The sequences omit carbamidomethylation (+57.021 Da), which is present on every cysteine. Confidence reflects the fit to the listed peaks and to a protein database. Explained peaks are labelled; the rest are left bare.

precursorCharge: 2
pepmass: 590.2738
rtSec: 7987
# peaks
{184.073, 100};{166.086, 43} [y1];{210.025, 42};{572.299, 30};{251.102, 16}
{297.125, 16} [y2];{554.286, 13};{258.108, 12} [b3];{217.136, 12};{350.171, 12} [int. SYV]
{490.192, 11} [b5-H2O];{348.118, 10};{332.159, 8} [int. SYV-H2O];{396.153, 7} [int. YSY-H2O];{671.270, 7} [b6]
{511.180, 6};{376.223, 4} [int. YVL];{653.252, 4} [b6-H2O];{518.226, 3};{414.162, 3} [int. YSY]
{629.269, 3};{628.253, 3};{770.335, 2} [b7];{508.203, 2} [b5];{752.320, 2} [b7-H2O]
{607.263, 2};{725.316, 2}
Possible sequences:
- AADYSYVLMF, very high, 99%
Modifications: none; Precursor mass error: +1.1 ppm; Share of listed intensity explained: 36%; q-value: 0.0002; Neutral mass: 1178.533 Da; Cleavage: one end was not made by the enzyme; Order not fixed by the main ion series: A1-D3, Y4-S5

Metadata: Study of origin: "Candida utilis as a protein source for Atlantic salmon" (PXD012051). The sample was sourced from Salmo salar. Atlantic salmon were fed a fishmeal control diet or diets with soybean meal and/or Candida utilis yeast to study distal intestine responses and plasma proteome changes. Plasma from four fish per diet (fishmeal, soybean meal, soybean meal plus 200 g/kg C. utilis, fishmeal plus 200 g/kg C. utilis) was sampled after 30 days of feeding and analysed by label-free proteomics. The sample: material: blood plasma. Enzymatic digestion was performed using trypsin. Acquired on Q Exactive.